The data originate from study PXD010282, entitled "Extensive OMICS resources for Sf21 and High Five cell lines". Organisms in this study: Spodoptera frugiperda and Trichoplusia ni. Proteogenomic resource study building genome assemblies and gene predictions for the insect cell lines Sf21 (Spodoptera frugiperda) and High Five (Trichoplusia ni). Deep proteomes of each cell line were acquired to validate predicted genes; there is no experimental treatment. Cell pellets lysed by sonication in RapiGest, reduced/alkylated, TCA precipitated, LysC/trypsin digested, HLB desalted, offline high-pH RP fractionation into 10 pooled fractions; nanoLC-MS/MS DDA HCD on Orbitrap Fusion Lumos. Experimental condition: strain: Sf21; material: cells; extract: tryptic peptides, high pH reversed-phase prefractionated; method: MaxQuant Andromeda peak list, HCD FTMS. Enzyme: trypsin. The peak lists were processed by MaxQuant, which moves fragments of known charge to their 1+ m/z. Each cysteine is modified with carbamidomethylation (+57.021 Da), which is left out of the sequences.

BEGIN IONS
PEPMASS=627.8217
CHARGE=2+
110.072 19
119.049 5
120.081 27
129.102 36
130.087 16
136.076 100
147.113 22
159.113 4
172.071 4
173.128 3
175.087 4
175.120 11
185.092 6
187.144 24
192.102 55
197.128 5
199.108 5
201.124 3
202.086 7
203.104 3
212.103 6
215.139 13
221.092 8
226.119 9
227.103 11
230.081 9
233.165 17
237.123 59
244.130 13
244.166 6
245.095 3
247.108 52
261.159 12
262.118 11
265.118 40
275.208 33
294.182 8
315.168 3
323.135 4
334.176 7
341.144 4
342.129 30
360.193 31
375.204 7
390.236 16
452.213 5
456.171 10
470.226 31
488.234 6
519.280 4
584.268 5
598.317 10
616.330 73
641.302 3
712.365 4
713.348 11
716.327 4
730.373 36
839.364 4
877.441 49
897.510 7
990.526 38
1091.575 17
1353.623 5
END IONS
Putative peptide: YTLFNPEDKK
Est. probability: 99%
Modified residues: none | Theoretical neutral mass: 1253.6292 Da | Matched intensity: 80% | Order not shown by the fragments: none
Fragment matches: imm. Y at 136.08 | y5 at 616.33 | a2 at 237.12 | b2-H2O at 247.11 | y7 at 877.44 | b2 at 265.12 | y8 at 990.53 | y1-H2O at 129.10 | y6 at 730.37 | y2 at 275.21 | internal-PEDK at 470.23 | b3-H2O at 360.19 | internal-PED at 342.13 | imm. F at 120.08 | internal-TL-CO at 187.14 | y1 at 147.11 | internal-LF-CO at 233.17 | y9 at 1091.58 | y3 at 390.24 | y1-NH3 at 130.09 | internal-TL at 215.14 | internal-DK at 244.13 | internal-LF at 261.16 | internal-PE at 227.10 | internal-FN at 262.12 | y6-NH3 at 713.35 | y5-H2O at 598.32 | internal-NPED at 456.17 | internal-LFN at 375.20 | internal-NP at 212.10 | internal-PE-CO at 199.11 | internal-TL-H2O at 197.13 | y4 at 519.28 | y6-H2O at 712.37 | internal-NPE-H2O at 323.14 | internal-NPE at 341.14